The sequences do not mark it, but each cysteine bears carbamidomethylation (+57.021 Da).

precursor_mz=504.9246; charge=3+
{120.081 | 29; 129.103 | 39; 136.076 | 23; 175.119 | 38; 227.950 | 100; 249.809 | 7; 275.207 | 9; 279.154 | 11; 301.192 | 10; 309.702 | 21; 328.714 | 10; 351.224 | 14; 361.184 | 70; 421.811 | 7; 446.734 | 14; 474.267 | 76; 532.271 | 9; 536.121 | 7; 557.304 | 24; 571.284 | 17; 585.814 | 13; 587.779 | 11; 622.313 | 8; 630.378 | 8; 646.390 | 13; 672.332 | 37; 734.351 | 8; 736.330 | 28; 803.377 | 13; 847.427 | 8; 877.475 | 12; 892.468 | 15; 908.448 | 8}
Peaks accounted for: y4 (474.267), y3 (361.184), b2^2+ (129.103), y1 (175.119), y6-64 (672.332), imm(F) (120.081), y6 (736.330), y5-64 (557.304), b7 (892.468), b7^2+ (446.734), y7-64 (803.377), b5 (646.390)
Top hit: KKELFMDM(ox)LADR
Posterior probability: 0.99
Modified residues: oxidation on M8
Precursor mass error: +2.9 ppm
Matched intensity: 55%
Bonds covered: 7 of 11
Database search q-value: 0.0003
Neutral mass: 1511.752 Da
Residues the ladder does not order: E3-F5, A10-D11

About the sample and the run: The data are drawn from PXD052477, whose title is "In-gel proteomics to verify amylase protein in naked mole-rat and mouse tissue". Species listed for the study: Mus musculus and Heterocephalus glaber. Sample details: extract: in-gel tryptic digest. Enzyme: trypsin. Instrument: Orbitrap Exploris 480, HCD.